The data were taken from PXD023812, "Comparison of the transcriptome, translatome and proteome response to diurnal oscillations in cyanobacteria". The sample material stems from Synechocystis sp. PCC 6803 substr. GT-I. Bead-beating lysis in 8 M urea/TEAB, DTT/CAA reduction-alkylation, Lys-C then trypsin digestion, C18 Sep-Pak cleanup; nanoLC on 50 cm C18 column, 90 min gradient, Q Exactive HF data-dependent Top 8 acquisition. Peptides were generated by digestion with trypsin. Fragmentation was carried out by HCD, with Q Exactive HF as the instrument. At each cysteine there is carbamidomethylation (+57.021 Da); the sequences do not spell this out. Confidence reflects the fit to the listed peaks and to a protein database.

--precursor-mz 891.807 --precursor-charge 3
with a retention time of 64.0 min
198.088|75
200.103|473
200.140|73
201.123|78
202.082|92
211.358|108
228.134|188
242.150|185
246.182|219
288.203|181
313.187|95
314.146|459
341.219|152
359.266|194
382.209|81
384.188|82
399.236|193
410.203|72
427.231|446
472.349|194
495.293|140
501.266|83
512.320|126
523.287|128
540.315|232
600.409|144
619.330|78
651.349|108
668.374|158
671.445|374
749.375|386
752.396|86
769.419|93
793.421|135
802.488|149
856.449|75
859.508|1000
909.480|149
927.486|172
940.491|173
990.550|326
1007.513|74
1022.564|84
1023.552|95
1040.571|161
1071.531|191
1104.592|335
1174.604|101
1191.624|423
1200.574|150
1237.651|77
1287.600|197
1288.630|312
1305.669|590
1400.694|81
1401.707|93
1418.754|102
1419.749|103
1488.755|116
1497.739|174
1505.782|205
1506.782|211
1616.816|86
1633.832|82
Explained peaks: 246.182 = y2 | 359.266 = y3 | 472.349 = y4 | 600.409 = y5 | 671.445 = y6 | 802.488 = y7 | 859.508 = y8 | 990.550 = y9 | 1104.592 = y10 | 1191.624 = y11 | 1305.669 = y12 | 1418.754 = y13 | 1505.782 = y14 | 1633.832 = y15 | 909.480 = y17^2+ | 1237.651 = y23^2+ | 200.103 = b2 | 314.146 = b3 | 427.231 = b4 | 540.315 = b5 | 668.374 = b6 | 769.419 = b7 | 856.449 = b8 | 927.486 = b9 | 1040.571 = b10 | 1174.604 = y11-NH3 | 1288.630 = y12-NH3 | 1488.755 = y14-NH3 | 1616.816 = y15-NH3 | 410.203 = b4-NH3 | 523.287 = b5-NH3 | 651.349 = b6-NH3 | 752.396 = b7-NH3 | 1022.564 = b10-H2O | 1023.552 = b10-NH3 | 399.236 = a4 | 512.320 = a5 | 200.140 = internal NL-CO | 201.123 = internal SL | 202.082 = internal NS | 228.134 = internal NL | 242.150 = internal LQ | 313.187 = internal ALQ | 341.219 = internal NLL | 1419.749 = y13 13C | 1506.782 = y14 13C
ID: AQNLLQTSALQSLNSNMGMAQLLVK
Chance of being right: 0.99
Modified residues: none; Calculated monoisotopic mass: 2672.3990 Da; Intensity explained: 79%; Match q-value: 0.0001; Protein match: Protease (pqqE, P74305); Taxon: Synechocystis sp.; Order not fixed by the main ion series: A1-Q2, V24-K25